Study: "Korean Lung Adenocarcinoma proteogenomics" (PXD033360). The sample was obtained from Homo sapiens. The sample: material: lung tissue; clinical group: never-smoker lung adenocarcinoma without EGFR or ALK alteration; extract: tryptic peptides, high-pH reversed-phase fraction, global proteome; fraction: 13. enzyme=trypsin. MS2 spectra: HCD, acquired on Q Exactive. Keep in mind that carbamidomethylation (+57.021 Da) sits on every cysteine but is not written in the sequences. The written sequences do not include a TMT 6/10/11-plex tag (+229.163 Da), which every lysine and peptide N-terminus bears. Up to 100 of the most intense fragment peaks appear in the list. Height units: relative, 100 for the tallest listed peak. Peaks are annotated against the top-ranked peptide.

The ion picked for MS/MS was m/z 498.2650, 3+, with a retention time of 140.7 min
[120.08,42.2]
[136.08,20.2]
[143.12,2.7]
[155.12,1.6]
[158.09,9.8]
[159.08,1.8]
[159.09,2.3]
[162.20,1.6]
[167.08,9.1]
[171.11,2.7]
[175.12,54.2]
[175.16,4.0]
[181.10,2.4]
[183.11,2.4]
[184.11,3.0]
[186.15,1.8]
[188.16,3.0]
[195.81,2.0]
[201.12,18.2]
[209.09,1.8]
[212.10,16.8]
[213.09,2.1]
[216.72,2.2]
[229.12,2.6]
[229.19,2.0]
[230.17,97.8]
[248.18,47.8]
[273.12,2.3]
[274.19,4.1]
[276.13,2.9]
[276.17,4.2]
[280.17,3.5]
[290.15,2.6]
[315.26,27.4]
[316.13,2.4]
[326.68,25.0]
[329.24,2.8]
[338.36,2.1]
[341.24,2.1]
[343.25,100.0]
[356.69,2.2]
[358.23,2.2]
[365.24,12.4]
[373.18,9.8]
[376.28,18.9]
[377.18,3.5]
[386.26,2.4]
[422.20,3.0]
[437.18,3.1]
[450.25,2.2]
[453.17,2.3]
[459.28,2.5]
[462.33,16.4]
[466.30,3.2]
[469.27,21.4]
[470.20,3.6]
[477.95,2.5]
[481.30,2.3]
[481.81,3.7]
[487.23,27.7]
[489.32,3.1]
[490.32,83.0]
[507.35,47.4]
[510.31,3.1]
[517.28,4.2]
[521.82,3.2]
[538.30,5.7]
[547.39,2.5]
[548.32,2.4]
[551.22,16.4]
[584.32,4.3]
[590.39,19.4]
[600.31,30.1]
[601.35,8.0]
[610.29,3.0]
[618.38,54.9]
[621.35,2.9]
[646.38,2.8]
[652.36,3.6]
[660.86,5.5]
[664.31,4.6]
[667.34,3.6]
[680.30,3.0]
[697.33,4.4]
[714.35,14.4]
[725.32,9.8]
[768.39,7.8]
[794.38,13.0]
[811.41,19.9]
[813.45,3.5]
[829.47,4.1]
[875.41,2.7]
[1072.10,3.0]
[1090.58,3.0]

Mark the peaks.
175.12 y1 +R, 290.15 y2 +D, 437.18 y3 +M(+15.99), 551.22 y4 +N, 664.31 y5 +L, 875.41 y7 +PN, 343.25 b1 +L, 490.32 b2 +F, 618.38 b3 +Q, 829.47 b5 +PN, 158.09 y1-17, 273.12 y2-17, 373.18 y3-64, 487.23 y4-64, 600.31 y5-64, 714.35 y6-64, 811.41 y7-64, 601.35 b3-17, 315.26 a1, 462.33 a2, 590.39 a3, 184.11 int(PN-28), 212.10 int(PN), 276.13 int(FQ), 120.08 immonium F, 230.17 intact tag

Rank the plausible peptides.
1. LFQPNLNM(+15.99)DR: high

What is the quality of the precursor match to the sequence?
Error +1.7 ppm vs. calculated m/z 498.2642.